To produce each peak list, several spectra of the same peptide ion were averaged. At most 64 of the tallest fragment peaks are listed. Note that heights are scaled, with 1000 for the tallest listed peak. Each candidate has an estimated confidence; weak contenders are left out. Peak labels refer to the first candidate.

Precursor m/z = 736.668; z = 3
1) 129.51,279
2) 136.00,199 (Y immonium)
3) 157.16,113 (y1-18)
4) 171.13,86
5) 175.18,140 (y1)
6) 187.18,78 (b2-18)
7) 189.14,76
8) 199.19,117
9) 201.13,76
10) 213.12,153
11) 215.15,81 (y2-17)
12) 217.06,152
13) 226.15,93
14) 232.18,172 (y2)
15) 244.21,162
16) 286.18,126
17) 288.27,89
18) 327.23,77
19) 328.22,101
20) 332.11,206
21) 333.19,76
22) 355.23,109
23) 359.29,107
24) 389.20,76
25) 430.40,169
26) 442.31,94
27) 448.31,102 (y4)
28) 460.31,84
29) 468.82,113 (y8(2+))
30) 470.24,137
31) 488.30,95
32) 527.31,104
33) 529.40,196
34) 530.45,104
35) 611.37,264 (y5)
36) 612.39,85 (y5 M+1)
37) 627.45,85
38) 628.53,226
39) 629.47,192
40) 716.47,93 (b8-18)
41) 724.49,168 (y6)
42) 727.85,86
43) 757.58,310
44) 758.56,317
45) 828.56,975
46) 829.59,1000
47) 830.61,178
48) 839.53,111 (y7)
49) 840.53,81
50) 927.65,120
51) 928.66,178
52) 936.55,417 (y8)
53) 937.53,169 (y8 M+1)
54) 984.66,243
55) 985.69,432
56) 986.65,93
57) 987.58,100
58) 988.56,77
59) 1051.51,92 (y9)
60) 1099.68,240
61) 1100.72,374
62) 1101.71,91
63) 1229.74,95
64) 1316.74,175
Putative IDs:
  FGQGEGSAYLFDPDIYTDGR (confidence 90%)
PTMs: none
Formula: C99H138N24O34
Monoisotopic mass: 2206.9807 Da
Matched intensity: 21%
Backbone bonds with an ion: 8 of 19
Residues the ladder does not order: F1-F11, T17-D18

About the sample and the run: The sample originates from Zea mays. Fragmentation method: HCD. Fragment m/z values are accurate only to about 0.5.